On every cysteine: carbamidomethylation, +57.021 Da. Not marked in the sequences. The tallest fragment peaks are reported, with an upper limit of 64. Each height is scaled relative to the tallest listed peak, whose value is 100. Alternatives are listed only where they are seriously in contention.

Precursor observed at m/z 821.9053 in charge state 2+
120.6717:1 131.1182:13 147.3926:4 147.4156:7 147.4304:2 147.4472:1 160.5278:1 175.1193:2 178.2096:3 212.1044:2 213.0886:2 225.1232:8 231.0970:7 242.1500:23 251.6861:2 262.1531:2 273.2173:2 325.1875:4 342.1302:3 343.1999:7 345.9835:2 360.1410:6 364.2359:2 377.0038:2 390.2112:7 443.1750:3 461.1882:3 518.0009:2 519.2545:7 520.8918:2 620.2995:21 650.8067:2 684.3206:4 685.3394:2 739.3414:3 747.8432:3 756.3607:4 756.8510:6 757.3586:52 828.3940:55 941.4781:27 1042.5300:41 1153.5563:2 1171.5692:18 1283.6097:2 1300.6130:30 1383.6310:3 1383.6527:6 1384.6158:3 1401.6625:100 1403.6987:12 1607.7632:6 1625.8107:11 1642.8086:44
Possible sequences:
1. LQTEETLAHTEQSR (99%)
PTMs: none
Precursor error: +0.1 ppm
Intensity explained: 85%
Source protein: Squamous cell carcinoma antigen recognized by T-cells 3 (LOC113502965, A0A7E5WJP9)
Precursor neutral mass: 1641.796 Da
Residues the ladder does not order: L1-Q2
Peak annotations: 175.1193: y1, 213.0886: internal TE-H2O, 225.1232: b2-NH3, 231.0970: internal TE, 242.1500: b2, 262.1531: y2, 325.1875: b3-H2O, 342.1302: internal TEE-H2O, 343.1999: b3, 360.1410: internal TEE, 390.2112: y3, 461.1882: internal TEET, 519.2545: y4, 620.2995: y5, 650.8067: y11++, 684.3206: b6-H2O, 739.3414: y6-H2O, 756.3607: y13-H2O++, 756.8510: y13-NH3++, 757.3586: y6, 828.3940: y7, 941.4781: y8, 1042.5300: y9, 1153.5563: y10-H2O, 1171.5692: y10, 1300.6130: y11, 1383.6527: y12-H2O, 1384.6158: y12-NH3, 1401.6625: y12, 1642.8086: precursor

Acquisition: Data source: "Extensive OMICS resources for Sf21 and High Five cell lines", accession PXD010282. Species listed for the study: Spodoptera frugiperda and Trichoplusia ni. Sample conditions: strain: High Five; material: cells; extract: tryptic peptides, high pH reversed-phase prefractionated; method: MaxQuant Andromeda peak list, HCD FTMS. The digestion used trypsin. Processing: isotope clusters collapsed and converted to charge 1; other peaks left as measured.